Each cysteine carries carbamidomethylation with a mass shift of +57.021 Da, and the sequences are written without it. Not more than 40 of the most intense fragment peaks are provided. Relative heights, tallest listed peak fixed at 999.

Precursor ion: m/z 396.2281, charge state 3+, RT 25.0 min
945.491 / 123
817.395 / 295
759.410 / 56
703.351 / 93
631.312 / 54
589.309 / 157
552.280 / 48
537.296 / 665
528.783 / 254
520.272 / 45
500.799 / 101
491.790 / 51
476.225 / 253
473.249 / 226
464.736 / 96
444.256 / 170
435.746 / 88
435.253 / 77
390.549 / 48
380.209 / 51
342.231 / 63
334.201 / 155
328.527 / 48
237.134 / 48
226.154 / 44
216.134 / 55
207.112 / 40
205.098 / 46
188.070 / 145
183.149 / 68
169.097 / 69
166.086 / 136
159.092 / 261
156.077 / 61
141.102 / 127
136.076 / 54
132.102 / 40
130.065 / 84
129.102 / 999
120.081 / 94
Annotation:
- 205.10: y1
- 476.23: y3
- 589.31: y4
- 703.35: y5
- 817.40: y6
- 945.49: y7
- 473.25: y7++
- 537.30: y8++
- 491.79: b8++
- 464.74: y7-NH3++
- 528.78: y8-NH3++
- 390.55: precursor-NH3+++
- 159.09: imm W
Match: LKKNNLRDW
P(correct): 99%
Elemental formula: C53H87N17O14; Calculated mass: 1185.6618 Da; Matched intensity: 46%; Cleavages seen: 7 of 8; Neutral mass: 1185.662 Da

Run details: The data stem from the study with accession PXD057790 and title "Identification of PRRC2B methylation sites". The sample was taken from Homo sapiens. Enzyme: chymotrypsin. Note that the data were acquired on Q Exactive with HCD fragmentation.